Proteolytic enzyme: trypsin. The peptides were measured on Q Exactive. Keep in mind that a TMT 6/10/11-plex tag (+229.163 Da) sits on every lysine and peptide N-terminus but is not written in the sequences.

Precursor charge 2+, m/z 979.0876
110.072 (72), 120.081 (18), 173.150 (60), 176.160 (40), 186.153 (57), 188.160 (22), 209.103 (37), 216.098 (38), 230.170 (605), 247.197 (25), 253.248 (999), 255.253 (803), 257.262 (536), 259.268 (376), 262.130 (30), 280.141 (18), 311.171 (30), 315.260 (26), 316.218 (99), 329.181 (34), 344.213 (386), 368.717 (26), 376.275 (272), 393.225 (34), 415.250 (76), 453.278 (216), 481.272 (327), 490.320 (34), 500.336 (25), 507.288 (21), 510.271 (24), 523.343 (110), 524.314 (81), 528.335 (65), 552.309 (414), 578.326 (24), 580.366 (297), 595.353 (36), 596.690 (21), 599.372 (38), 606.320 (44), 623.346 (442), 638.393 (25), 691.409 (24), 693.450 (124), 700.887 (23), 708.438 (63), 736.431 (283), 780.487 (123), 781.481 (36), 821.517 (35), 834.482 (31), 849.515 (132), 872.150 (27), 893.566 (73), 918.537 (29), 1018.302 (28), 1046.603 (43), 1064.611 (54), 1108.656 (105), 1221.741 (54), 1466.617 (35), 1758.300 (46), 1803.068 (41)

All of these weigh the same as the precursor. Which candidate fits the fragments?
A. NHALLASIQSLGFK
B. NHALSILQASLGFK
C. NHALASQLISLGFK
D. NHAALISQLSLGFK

Answer: D

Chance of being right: 99%
Annotated peaks: immonium H at 110.072; immonium F at 120.081; internal-HA at 209.103; internal-SQ at 216.098; intact tag at 230.170; internal-HAA at 280.141; internal-ISQ-H2O at 311.171; a1 at 316.218; internal-ISQ at 329.181; b1 at 344.213; y1 at 376.275; internal-HAAL at 393.225; a2 at 453.278; b2 at 481.272; y2 at 523.343; a3 at 524.314; b3 at 552.309; y3 at 580.366; a4 at 595.353; b4-NH3 at 606.320; b4 at 623.346; y4 at 693.450; a5 at 708.438; b5 at 736.431; y5 at 780.487; a6 at 821.517; b6 at 849.515; y6 at 893.566; b7-H2O at 918.537; b8-H2O at 1046.603; b8 at 1064.611; y8 at 1108.656; y9 at 1221.741